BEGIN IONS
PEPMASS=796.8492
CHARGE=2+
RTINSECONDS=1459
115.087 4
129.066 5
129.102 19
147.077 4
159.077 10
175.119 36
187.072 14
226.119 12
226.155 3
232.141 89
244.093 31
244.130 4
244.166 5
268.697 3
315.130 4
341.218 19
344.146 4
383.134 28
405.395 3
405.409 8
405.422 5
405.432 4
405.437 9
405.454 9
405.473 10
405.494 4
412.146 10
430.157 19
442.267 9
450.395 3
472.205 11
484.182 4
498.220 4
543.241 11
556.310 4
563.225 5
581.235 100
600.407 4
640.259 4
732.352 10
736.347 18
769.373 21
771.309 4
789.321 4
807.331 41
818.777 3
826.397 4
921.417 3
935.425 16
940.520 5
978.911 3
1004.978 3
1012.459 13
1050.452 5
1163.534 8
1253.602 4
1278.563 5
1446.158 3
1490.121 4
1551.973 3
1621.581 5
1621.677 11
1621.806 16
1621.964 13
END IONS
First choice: DAGADLDKPEPTC[Trioxidation]GR (fairly high, 90%)
Theoretical neutral mass: 1591.6784 Da
Precursor error: +3.4 ppm
Intensity explained: 63%
Bonds covered: 12 of 14
Taxon: Homo sapiens
Peak identities:
m/z 129.07: int(AG)
m/z 159.08: a2
m/z 175.12: y1
m/z 187.07: b2
m/z 226.16: int(KP)
m/z 232.14: y2
m/z 244.09: b3
m/z 244.13: int(DK)
m/z 315.13: b4
m/z 344.15: int(DLD)
m/z 383.13: y3
m/z 412.15: b5-18
m/z 430.16: b5
m/z 484.18: y4
m/z 498.22: b10-17(2+)
m/z 543.24: b6
m/z 563.23: y5-18
m/z 581.24: y5
m/z 640.26: b7-18
m/z 789.32: y7-18
m/z 807.33: y7
m/z 935.43: y8
m/z 1012.46: b10
m/z 1050.45: y9
m/z 1163.53: y10
m/z 1278.56: y11

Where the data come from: In terms of species, the sample is from Homo sapiens. The sample: strain: U2OS expressing HA-RelA; material: HA-RelA immunoprecipitate from cell lysate; genotype: stable HA-RelA expression; extract: TiO2 phosphopeptide enrichment; medium: DMEM with 10% fetal bovine serum. Proteolytic enzyme: trypsin. Instrument: Q Exactive HF, CID.